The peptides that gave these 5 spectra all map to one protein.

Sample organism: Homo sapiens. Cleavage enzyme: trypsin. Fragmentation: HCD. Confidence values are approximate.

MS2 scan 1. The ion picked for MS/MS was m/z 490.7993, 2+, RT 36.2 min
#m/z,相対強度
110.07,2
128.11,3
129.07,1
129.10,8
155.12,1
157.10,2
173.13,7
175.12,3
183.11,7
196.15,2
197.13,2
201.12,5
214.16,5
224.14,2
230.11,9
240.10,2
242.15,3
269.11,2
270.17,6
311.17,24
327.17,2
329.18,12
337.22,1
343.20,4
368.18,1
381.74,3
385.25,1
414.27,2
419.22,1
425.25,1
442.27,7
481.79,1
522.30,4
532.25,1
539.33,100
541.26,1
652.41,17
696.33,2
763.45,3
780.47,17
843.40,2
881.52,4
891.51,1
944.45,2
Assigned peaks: 175.12 y1, 385.25 y3, 539.33 y5, 270.17 y5^2, 652.41 y6, 780.47 y7, 881.52 y8, 201.12 b2, 329.18 b3, 425.25 y4-17, 522.30 y5-17, 763.45 y7-17, 183.11 b2-18, 311.17 b3-18, 173.13 a2, 481.79 parent-18^2, 214.16 int(QL-28), 230.11 int(TQ), 242.15 int(QL), 343.20 int(TQL)
Possible identities:
#1 VTQLPGPIR, 99%

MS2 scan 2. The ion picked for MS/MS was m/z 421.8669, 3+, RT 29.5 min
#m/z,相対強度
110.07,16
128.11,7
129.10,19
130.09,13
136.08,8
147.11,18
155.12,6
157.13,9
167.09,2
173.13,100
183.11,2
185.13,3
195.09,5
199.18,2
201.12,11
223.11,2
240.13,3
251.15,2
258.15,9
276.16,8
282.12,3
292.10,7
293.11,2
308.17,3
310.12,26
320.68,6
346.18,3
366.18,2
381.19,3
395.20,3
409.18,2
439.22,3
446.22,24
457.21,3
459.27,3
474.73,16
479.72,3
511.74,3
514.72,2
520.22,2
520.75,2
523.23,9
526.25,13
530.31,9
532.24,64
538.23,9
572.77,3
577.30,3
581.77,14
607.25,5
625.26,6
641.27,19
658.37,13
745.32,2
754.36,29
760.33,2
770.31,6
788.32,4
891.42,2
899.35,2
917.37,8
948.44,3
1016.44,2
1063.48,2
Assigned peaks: 147.11 y1, 276.16 y2, 439.22 y3, 526.25 y4, 641.27 y5, 754.36 y6, 891.42 y7, 446.22 y7^2, 948.44 y8, 474.73 y8^2, 1063.48 y9, 532.24 y9^2, 581.77 y10^2, 201.12 b2, 129.10 y1-18, 130.09 y1-17, 258.15 y2-18, 523.23 y9-18^2, 572.77 y10-18^2, 183.11 b2-18, 173.13 a2, 167.09 int(GH-28), 195.09 int(GH), 251.15 int(HL), 293.11 int(YE), 308.17 int(GHL), 310.12 int(N(+0.98)GH), 366.18 int(HLD), 409.18 int(VN(+0.98)GH), 110.07 H immonium, 136.08 Y immonium
Possible identities:
#1 TVN(+0.98)GHLDSYEK, 99%

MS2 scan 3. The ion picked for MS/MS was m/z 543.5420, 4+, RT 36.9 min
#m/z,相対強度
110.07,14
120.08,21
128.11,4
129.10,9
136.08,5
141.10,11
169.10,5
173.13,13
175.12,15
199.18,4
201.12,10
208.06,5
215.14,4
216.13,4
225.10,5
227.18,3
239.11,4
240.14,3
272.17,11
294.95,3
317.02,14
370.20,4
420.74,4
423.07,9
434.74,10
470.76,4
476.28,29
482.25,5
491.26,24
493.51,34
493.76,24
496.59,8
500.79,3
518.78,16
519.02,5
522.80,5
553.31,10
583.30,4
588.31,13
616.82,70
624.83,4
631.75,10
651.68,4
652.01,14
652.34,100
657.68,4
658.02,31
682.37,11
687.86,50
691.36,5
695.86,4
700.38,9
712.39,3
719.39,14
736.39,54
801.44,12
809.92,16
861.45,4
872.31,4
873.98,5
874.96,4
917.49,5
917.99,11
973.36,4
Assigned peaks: 175.12 y1, 476.28 y4, 801.44 y7, 522.80 y9^2, 588.31 y10^2, 616.82 y11^2, 652.34 y12^2, 687.86 y13^2, 736.39 y14^2, 491.26 y14^3, 809.92 y15^2, 873.98 y16^2, 917.49 y17^2, 657.68 y18^3, 493.51 y18^4, 691.36 y19^3, 518.78 y19^4, 201.12 b2, 553.31 b5, 700.38 b6, 434.74 b8^2, 470.76 y8-17^2, 682.37 b6-18, 173.13 a2, 141.10 int(PA-28), 169.10 int(PA), 216.13 int(SK), 225.10 int(HS), 239.11 int(TH), 240.14 int(PAA), 110.07 H immonium, 120.08 F immonium, 493.76 y18^4 13C, 519.02 y19^4 13C, 917.99 y17^2 13C
Possible identities:
#1 VTHSKFPAAGMSRPLDTSLR, 99%

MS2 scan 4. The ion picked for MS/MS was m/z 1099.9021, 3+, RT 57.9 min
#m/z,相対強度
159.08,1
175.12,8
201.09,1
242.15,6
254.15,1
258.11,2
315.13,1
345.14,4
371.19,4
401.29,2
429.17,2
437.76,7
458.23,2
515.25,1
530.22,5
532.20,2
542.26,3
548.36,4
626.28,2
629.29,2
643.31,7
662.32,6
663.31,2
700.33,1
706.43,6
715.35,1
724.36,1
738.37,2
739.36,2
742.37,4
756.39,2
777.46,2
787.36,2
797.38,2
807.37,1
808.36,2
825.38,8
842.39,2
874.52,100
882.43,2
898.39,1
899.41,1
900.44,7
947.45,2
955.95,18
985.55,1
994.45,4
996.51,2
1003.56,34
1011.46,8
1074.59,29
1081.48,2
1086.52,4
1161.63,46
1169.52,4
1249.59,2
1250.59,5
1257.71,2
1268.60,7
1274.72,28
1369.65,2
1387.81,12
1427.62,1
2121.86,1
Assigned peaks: 175.12 y1, 401.29 y3, 548.36 y4, 706.43 y6, 777.46 y7, 874.52 y8, 437.76 y8^2, 1003.56 y9, 1074.59 y10, 1161.63 y11, 1274.72 y12, 1387.81 y13, 242.15 b2, 371.19 b3, 458.23 b4, 662.32 b6, 825.38 b7, 1011.46 b8, 1169.52 b10, 1268.60 b11, 1369.65 b12, 985.55 y9-18, 807.37 b7-18, 808.36 b7-17, 1250.59 b11-18, 159.08 int(SA), 201.09 int(EA), 258.11 int(QE), 315.13 int(EAN), 345.14 int(QES)
Possible identities:
#1 LQESGFYWSAVTGGEANLLLSAEPAGTFLIR, 99%

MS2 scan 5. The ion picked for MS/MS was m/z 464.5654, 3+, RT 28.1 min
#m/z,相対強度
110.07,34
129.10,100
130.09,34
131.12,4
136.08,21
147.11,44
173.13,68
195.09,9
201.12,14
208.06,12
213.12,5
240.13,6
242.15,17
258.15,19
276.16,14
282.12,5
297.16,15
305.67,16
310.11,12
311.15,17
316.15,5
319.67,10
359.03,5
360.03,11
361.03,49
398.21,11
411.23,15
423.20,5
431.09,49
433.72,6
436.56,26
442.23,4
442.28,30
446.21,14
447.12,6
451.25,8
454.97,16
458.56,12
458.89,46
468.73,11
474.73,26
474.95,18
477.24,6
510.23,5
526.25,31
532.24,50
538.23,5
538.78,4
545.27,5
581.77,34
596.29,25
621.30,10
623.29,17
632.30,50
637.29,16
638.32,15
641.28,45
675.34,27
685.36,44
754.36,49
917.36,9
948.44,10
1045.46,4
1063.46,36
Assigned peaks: 147.11 y1, 276.16 y2, 526.25 y4, 641.28 y5, 754.36 y6, 446.21 y7^2, 948.44 y8, 474.73 y8^2, 532.24 y9^2, 581.77 y10^2, 632.30 y11^2, 638.32 b6, 319.67 b6^2, 433.72 b8^2, 477.24 b9^2, 623.29 b11^2, 129.10 y1-18, 130.09 y1-17, 258.15 y2-18, 1045.46 y9-18, 213.12 b2-17, 621.30 b6-17, 311.15 b6-17^2, 468.73 b9-17^2, 458.56 parent-18^3, 458.89 parent-17^3, 173.13 int(TV-28), 195.09 int(GH), 201.12 int(TV), 310.11 int(N(+0.98)GH), 316.15 int(TVN(+0.98)), 423.20 int(N(+0.98)GHL), 110.07 H immonium, 136.08 Y immonium
Possible identities:
#1 KTVN(+0.98)GHLDSYEK, 99%

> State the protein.
Suppressor of cytokine signaling 3 (SOCS3, O14543).

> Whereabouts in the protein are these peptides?
VTHSKFPAAGMSRPLDTSLR (2-21), LQESGFYWSAVTGGEANLLLSAEPAGTFLIR (41-71), KTVNGHLDSYEK (195-206), TVNGHLDSYEK (196-206), VTQLPGPIR (207-215).

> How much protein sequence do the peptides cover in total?
72/225 residues (32%).